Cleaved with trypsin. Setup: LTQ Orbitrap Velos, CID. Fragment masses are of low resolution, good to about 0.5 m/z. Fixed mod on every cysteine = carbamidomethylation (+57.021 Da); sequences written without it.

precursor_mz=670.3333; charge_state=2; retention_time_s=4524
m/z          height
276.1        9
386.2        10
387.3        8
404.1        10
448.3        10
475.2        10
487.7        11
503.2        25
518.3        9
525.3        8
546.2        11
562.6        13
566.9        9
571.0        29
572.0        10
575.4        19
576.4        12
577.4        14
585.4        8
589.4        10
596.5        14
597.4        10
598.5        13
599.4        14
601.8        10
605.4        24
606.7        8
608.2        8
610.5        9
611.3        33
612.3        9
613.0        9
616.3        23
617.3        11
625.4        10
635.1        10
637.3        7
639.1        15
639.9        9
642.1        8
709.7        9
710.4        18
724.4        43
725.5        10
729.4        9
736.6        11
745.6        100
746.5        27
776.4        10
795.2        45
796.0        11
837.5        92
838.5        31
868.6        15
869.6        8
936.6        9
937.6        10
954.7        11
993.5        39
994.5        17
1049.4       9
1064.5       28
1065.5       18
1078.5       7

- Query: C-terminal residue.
  That is lysine (K).

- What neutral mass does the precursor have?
  In daltons, 1338.652, from (m/z − 1.00728) × 2.

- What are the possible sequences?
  {"DCAGVILYTAEK": "99%"}

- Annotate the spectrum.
  837.5,y7
724.4,y6
993.5,y9
611.3,y5
838.5,y7 13C
1064.5,b10
503.2,b5
616.3,b6
1065.5,b10 13C
994.5,y9 13C
617.3,b6 13C
404.1,b4
725.5,y6 13C
448.3,y4
475.2,a5
936.6,y8
729.4,b7
613.0,y11 2+
612.3,y5 13C
276.1,b2 or y2